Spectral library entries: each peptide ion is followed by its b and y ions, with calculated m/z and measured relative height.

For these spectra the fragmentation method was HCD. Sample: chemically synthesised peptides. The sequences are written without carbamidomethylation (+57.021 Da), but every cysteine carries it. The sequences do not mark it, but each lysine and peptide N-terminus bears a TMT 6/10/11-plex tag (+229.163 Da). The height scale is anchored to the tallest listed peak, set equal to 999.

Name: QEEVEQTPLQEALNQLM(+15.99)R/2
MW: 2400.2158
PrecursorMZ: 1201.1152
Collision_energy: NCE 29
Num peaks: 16
175.1190 125 y(1)
358.2288 375 b(1)
487.2714 375 b(2)
616.3140 500 b(3)
715.3824 500 b(4)
844.4250 624 b(5)
861.4611 250 y(7)
972.4836 624 b(6)
1073.5312 999 b(7)
1283.6681 125 b(9)
1328.6991 624 y(11)
1411.7267 125 b(10)
1429.7468 250 y(12)
1540.7693 250 b(11)
1557.8053 125 y(13)
1686.8479 125 y(14)

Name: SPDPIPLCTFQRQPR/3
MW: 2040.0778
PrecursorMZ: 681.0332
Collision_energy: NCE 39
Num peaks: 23
175.1190 100 y(1)
272.1717 100 y(2)
317.2022 300 b(1)
342.6986 10 y(5) 2+
400.2303 50 y(3)
414.2550 10 b(2)
466.7567 20 y(7) 2+
529.2819 909 b(3)
546.7720 10 y(8) 2+
626.3347 160 b(4)
651.8404 270 y(10) 2+
684.3900 170 y(5)
708.3824 20 y(11) 2+
739.4188 180 b(5)
756.9088 999 y(12) 2+
814.4223 50 y(13) 2+
821.4346 10 b(12) 2+
862.9487 40 y(14) 2+
932.5061 10 y(7)
933.9903 20 b(14) 2+
949.5556 10 b(7)
1092.5367 10 y(8)
1302.6736 30 y(10)

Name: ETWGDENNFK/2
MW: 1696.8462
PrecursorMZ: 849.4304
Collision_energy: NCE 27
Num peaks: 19
359.2128 649 b(1)
376.2757 450 y(1)
460.2605 490 b(2)
523.3442 240 y(2)
637.3871 120 y(3)
646.3398 260 b(3)
670.3276 50 y(9) 2+
703.3613 100 b(4)
751.4300 270 y(4)
818.3882 999 b(5)
880.4726 779 y(5)
947.4308 200 b(6)
995.4995 110 y(6)
1052.5210 430 y(7)
1061.4738 110 b(7)
1175.5166 140 b(8)
1238.6003 250 y(8)
1322.5851 160 b(9)
1339.6479 310 y(9)

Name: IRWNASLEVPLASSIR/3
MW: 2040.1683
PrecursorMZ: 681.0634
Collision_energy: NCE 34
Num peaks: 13
175.1190 133 y(1)
372.2242 333 y(7) 2+
421.7584 67 y(8) 2+
479.2770 133 b(6) 2+
533.3042 133 y(5)
535.8190 133 b(7) 2+
586.3377 200 y(11) 2+
600.3403 999 b(8) 2+
646.3882 133 y(6)
649.8746 533 b(9) 2+
743.4410 866 y(7)
842.5094 133 y(8)
1199.6735 133 b(8)

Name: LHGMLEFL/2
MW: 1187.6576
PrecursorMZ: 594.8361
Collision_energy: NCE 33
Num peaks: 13
132.1019 70 y(1)
279.1703 300 y(2)
334.6912 460 b(4) 2+
343.2543 50 b(1)
455.7545 999 b(6) 2+
480.3132 100 b(2)
521.2970 10 y(4)
529.2888 130 b(7) 2+
537.3347 150 b(3)
668.3751 340 b(4)
781.4592 150 b(5)
910.5018 300 b(6)
1057.5702 20 b(7)

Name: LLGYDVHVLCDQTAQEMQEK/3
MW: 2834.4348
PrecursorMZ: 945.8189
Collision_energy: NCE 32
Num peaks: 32
343.2543 430 b(1)
376.2757 500 y(1)
456.3383 70 b(2)
505.3183 220 y(2)
513.3598 50 b(3)
514.2924 999 b(7) 2+
563.8265 559 b(8) 2+
620.3686 240 b(9) 2+
633.3769 230 y(3)
700.3839 120 b(10) 2+
757.8974 290 b(11) 2+
764.4174 330 y(4)
791.4501 579 b(5)
821.9266 180 b(12) 2+
872.4505 150 b(13) 2+
890.5185 639 b(6)
893.4600 350 y(5)
907.9691 130 b(14) 2+
971.9984 130 b(15) 2+
1021.5186 250 y(6)
1023.0033 90 y(15) 2+
1027.5774 190 b(7)
1036.5197 120 b(16) 2+
1092.5557 280 y(7)
1126.6458 120 b(8)
1193.6034 180 y(8)
1239.7299 70 b(9)
1321.6620 110 y(9)
1436.6888 100 y(10)
1514.7875 50 b(11)
1596.7195 110 y(11)
1709.8036 80 y(12)

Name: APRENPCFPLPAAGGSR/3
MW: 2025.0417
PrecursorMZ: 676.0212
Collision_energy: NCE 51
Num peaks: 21
175.1190 599 y(1)
262.1510 60 y(2)
277.6842 150 b(3) 2+
301.2073 999 b(1)
319.1725 50 y(3)
342.2055 60 b(4) 2+
376.1939 140 y(4)
399.2270 270 b(5) 2+
447.2310 190 y(5)
447.7534 100 b(6) 2+
518.2681 220 y(6)
527.7687 300 b(7) 2+
554.3612 30 b(3)
601.3029 70 b(8) 2+
615.3209 529 y(7)
649.8293 30 b(9) 2+
683.4038 70 b(4)
728.4050 70 y(8)
797.4467 60 b(5)
825.4577 170 y(9)
1229.6095 40 y(12)

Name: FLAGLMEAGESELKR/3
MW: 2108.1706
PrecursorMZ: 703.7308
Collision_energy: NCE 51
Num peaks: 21
175.1190 549 y(1)
323.2341 30 y(3) 2+
377.2386 829 b(1)
431.2714 40 y(5) 2+
490.3227 529 b(2)
532.3768 30 y(2)
559.8220 30 y(8) 2+
561.3598 450 b(3)
618.3813 999 b(4)
645.4609 40 y(3)
731.4653 400 b(5)
774.5035 20 y(4)
861.5355 60 y(5)
862.5058 90 b(6)
991.5484 50 b(7)
1047.5996 40 y(7)
1118.6367 40 y(8)
1119.6069 20 b(9)
1247.6793 30 y(9)
1248.6495 30 b(10)
1378.7197 20 y(10)

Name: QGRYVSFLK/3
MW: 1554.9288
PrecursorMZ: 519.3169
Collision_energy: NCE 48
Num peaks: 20
120.0811 782 immonium F
286.1793 521 b(3) 2+
358.2288 434 b(1)
367.7110 54 b(4) 2+
376.2757 999 y(1)
415.2502 326 b(2)
417.2452 65 b(5) 2+
460.7612 152 b(6) 2+
489.3598 565 y(2)
534.2954 87 b(7) 2+
571.3514 65 b(3)
590.8375 22 b(8) 2+
636.4282 163 y(3)
723.4603 282 y(4)
734.4147 22 b(4)
822.5287 54 y(5)
833.4831 22 b(5)
920.5151 43 b(6)
985.5920 22 y(6)
1067.5835 33 b(7)

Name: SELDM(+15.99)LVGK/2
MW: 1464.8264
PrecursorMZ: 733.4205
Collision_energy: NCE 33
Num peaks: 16
317.2022 180 b(1)
376.2757 170 y(1)
433.2972 689 y(2)
446.2448 370 b(2)
532.3656 310 y(3)
559.3289 190 b(3)
645.4497 160 y(4)
674.3558 999 b(4)
792.4851 230 y(5)
821.3912 80 b(5)
907.5120 70 y(6)
934.4753 100 b(6)
1020.5961 50 y(7)
1033.5437 100 b(7)
1090.5652 20 b(8)
1149.6387 20 y(8)

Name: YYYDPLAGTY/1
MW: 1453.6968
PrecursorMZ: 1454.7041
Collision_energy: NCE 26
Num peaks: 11
393.2336 50 b(1)
556.2969 70 b(2)
621.3243 60 y(6)
719.3602 90 b(3)
834.3871 999 b(4)
931.4399 30 b(5)
1044.5239 150 b(6)
1062.4779 10 y(9)
1115.5610 220 b(7)
1172.5825 70 b(8)
1273.6302 90 b(9)